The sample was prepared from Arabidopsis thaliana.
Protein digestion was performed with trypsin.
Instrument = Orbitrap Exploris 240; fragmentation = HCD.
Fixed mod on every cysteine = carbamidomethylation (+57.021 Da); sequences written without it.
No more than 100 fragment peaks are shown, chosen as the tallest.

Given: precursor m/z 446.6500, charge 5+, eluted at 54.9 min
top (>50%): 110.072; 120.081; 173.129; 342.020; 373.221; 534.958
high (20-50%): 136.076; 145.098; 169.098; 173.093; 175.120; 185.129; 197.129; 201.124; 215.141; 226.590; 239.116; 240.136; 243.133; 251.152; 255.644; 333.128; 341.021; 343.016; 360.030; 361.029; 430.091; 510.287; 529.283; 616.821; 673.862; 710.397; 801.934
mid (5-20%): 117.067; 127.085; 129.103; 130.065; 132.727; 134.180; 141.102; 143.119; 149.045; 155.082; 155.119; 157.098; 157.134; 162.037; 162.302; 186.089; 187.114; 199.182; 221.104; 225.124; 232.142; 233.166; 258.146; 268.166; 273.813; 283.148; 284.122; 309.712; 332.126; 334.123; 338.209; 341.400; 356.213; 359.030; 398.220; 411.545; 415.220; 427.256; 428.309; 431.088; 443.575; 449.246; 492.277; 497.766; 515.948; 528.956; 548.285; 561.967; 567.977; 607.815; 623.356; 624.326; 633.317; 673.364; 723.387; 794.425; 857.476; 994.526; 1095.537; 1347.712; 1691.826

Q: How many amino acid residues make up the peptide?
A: 20 amino acid residues.

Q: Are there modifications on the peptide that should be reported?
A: No.

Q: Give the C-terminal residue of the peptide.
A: Residue: arginine (R).

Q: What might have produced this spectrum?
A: ELIATVGSILHTHFSIHPTR [very high]

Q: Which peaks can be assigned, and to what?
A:
| m/z | ion |
|---|---|
| 175.120 | y1 |
| 373.221 | y3 |
| 187.114 | y3^2+ |
| 510.287 | y4 |
| 255.644 | y4^2+ |
| 623.356 | y5 |
| 710.397 | y6 |
| 857.476 | y7 |
| 994.526 | y8 |
| 497.766 | y8^2+ |
| 548.285 | y9^2+ |
| 616.821 | y10^2+ |
| 411.545 | y10^3+ |
| 673.364 | y11^2+ |
| 449.246 | y11^3+ |
| 515.948 | y13^3+ |
| 801.934 | y14^2+ |
| 534.958 | y14^3+ |
| 567.977 | y15^3+ |
| 243.133 | b2 |
| 356.213 | b3 |
| 427.256 | b4 |
| 492.277 | y4-H2O |
| 607.815 | y10-H2O^2+ |
| 225.124 | b2-H2O |
| 338.209 | b3-H2O |
| 215.141 | a2 |
| 240.136 | internal TVG-H2O |
| 258.146 | internal TVG |
| 110.072 | H immonium |
| 120.081 | F immonium |
| 673.862 | y11^2+ isotope |